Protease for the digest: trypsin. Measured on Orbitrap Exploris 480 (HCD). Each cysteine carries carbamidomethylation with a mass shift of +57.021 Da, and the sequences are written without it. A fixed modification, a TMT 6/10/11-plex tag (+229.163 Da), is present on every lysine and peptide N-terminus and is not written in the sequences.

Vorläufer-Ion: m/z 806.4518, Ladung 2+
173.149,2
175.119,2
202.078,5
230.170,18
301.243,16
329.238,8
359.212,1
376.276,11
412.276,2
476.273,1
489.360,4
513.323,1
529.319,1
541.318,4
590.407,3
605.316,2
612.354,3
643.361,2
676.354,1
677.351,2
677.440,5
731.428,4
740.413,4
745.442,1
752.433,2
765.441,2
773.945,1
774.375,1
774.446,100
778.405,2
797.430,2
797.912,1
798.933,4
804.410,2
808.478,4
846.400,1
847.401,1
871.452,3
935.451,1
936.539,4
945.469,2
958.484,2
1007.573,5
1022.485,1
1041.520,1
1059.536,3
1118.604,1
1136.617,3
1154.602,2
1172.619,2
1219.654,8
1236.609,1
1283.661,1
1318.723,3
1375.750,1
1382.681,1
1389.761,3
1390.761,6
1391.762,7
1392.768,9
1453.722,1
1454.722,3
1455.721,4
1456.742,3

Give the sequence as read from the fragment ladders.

In neutral form, the 2+ precursor at m/z 806.4518 has a mass of 1610.889 Da.

y series | from C-terminus | start H2O + H+ (19.018):
y1 376.276: +357.258 = K(+229.16)
y2 489.360: +113.084 = L/I
y3 590.407: +101.047 = T
y4 677.440: +87.033 = S
y5 808.478: +131.038 = M
y6 936.539: +128.061 = Q
y7 1007.573: +71.034 = A
y8 1136.617: +129.044 = E
y9 1283.661: +147.044 = M(+15.99)
End of the y ladder to MH+: 328.24 = V with the terminal +229.16

From a start of one proton (1.007), the b ions read from the N-terminal end:
b1 329.238: +328.231 = V with the terminal +229.16
b2 476.273: +147.035 = M(+15.99)
b3 605.316: +129.043 = E
b4 676.354: +71.038 = A
b5 804.410: +128.056 = Q
b6 935.451: +131.041 = M
b7 1022.485: +87.034 = S
b9 1236.609: +214.124 = possibly L/I + T
Last b ion to whole peptide (MH+, less water): 357.28 = K(+229.16)

The match is the peptide VM(+15.99)EAQMSTIK. Its calculated mass is 1610.878 Da. The mass differences alone cannot distinguish L from I.

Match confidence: probable, 90%
Peaks accounted for: 376.276: y1, 489.360: y2, 590.407: y3, 677.440: y4, 808.478: y5, 936.539: y6, 1007.573: y7, 1136.617: y8, 1283.661: y9, 329.238: b1, 476.273: b2, 605.316: b3, 676.354: b4, 804.410: b5, 935.451: b6, 1022.485: b7, 1236.609: b9, 1118.604: y8-H2O, 1219.654: y9-CH4SO, 412.276: b2-CH4SO, 541.318: b3-CH4SO, 612.354: b4-CH4SO, 740.413: b5-CH4SO, 871.452: b6-CH4SO, 958.484: b7-CH4SO, 1059.536: b8-CH4SO, 1172.619: b9-CH4SO, 301.243: a1, 774.446: precursor-CH4SO++, 230.170: whole tag